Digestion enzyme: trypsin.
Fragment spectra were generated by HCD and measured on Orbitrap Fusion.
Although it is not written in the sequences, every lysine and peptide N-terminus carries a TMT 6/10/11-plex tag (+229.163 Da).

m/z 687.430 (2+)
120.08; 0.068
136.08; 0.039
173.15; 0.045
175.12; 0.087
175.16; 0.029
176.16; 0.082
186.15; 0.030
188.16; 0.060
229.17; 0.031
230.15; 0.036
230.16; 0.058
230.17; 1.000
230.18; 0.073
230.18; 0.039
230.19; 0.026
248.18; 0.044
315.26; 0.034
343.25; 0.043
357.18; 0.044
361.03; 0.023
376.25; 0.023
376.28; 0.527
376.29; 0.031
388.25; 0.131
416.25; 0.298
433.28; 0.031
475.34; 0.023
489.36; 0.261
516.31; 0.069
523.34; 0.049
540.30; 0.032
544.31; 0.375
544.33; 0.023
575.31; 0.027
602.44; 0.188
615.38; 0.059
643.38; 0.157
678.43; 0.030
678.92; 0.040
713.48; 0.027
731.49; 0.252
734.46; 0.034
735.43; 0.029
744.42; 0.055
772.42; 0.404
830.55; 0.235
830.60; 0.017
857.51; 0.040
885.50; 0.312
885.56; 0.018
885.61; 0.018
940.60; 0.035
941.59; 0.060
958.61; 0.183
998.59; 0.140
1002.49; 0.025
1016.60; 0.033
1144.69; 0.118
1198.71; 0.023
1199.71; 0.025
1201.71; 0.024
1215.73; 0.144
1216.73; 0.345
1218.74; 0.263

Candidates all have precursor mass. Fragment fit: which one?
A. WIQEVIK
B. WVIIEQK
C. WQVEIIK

Option C. Count the b and y ions that match: 6 for A, 4 for B and 12 for C.

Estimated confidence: firm
Ion assignments: 230.17 = tag ion, 357.18 = internal QVE, 376.28 = y1, 388.25 = a1, 416.25 = b1, 489.36 = y2, 516.31 = a2, 544.31 = b2, 602.44 = y3, 615.38 = a3, 643.38 = b3, 678.43 = precursor-H2O 2+, 678.92 = precursor-NH3 2+, 713.48 = y4-H2O, 731.49 = y4, 744.42 = a4, 772.42 = b4, 830.55 = y5, 857.51 = a5, 885.50 = b5, 940.60 = y6-H2O, 941.59 = y6-NH3, 958.61 = y6, 998.59 = b6